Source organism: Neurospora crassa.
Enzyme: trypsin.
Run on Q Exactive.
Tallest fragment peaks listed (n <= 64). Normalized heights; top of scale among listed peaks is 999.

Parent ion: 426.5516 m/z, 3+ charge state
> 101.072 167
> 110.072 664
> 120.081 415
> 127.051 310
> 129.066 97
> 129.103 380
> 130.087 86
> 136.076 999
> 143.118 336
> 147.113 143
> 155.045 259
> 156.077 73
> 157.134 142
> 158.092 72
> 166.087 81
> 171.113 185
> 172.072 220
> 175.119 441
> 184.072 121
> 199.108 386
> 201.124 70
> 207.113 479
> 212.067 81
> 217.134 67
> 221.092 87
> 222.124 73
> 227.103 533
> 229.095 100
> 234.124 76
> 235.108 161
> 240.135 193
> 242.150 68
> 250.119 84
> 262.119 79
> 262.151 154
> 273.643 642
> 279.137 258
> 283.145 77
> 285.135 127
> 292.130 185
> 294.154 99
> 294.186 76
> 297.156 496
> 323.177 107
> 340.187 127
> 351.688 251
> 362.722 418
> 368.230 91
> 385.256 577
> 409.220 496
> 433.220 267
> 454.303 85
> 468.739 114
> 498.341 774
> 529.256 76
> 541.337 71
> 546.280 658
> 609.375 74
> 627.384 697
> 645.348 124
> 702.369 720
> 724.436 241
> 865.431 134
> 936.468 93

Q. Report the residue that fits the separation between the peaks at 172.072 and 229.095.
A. The match is glycine (G): gap 57.023, residue mass 57.021.

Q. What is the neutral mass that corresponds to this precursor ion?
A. The calculation (m/z − 1.00728) × 3 returns 1276.633 Da.

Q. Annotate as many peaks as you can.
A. y1 +R at 175.119, y2 +S at 262.151, y3 +F at 409.220, y4 +H at 546.280, y4²⁺ at 273.643, y5 +V at 645.348, y5²⁺ at 323.177, y6 +G at 702.369, y6²⁺ at 351.688, y7 +Y at 865.431, y7²⁺ at 433.220, y8 +A at 936.468, y8²⁺ at 468.739, b2 +GN at 172.072, b3 +G at 229.095, y1-NH3 at 158.092, y4-NH3 at 529.256, b2-NH3 at 155.045, b3-NH3 at 212.067, int. GL-CO at 143.118, int. GL at 171.113, int. AY-CO at 207.113, int. YG at 221.092, int. AY at 235.108, int. GLA at 242.150, int. HF at 285.135, int. AYG at 292.130, int. GVH at 294.154, immonium H at 110.072, immonium F at 120.081, immonium Y at 136.076

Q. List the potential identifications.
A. GNGLAYGVHFSR [firm, 99%]

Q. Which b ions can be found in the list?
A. b2 and b3.

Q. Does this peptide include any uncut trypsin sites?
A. No missed sites.

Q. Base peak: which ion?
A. m/z 136.076 corresponds to immonium Y, i.e. the immonium ion of tyrosine.